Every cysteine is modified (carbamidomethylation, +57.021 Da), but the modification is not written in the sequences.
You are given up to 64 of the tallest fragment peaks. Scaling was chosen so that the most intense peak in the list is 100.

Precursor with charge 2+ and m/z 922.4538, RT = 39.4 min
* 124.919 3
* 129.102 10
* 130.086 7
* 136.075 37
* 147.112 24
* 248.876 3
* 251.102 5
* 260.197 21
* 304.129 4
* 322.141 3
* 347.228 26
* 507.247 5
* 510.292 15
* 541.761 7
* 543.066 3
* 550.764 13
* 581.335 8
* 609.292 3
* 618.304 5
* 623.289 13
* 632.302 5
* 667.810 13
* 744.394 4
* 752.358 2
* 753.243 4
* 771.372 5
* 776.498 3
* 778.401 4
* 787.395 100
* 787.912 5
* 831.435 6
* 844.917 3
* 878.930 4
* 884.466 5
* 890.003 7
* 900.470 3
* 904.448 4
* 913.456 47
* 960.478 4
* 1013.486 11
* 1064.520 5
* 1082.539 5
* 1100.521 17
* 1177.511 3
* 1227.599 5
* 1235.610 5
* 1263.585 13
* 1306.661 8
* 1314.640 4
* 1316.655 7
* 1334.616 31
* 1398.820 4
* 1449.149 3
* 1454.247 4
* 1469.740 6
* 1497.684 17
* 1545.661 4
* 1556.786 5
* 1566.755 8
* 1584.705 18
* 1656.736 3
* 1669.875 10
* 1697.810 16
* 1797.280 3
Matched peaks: y(1) +K = 147.11, y(2) +L = 260.20, y(3) +S = 347.23, y(4) +Y = 510.29, y(5) +A = 581.34, y(6) +Y = 744.39, y(7) +S = 831.44, y(8) +E = 960.48, y(11) +NEL = 1316.66, y(13)++ +TR = 787.40, y(14)++ +D = 844.92, b(6) = 771.37, b(8) +LE = 1013.49, b(8)++ = 507.25, b(9) +S = 1100.52, b(9)++ = 550.76, b(10) +Y = 1263.59, b(10)++ = 632.30, b(11) +A = 1334.62, b(11)++ = 667.81, b(12) +Y = 1497.68, b(13) +S = 1584.71, b(14) +L = 1697.81, y(1)-H2O = 129.10, y(1)-NH3 = 130.09, y(13)-NH3 = 1556.79, y(13)-H2O++ = 778.40, b(9)-H2O++ = 541.76, b(10)-H2O++ = 623.29, precursor-H2O++ = 913.46, int(SY) = 251.10, int(SYA-H2O) = 304.13, int(SYA) = 322.14, imm(Y) = 136.08
Interpretation: (+42.01)-IDTRNELESYAYSLK
Probability: 0.99
Close rivals: nothing close
Elemental formula: C81H126N20O29; Calculated monoisotopic mass: 1842.9000 Da; Intensity explained: 80%; Cleavages seen: 12 of 14; Organism: Homo sapiens; Precursor neutral mass: 1842.893 Da; Order not fixed by the main ion series: T3-R4, N5-E6

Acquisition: In terms of species, the sample is from Homo sapiens. The proteins underwent trypsin digestion. These are HCD spectra.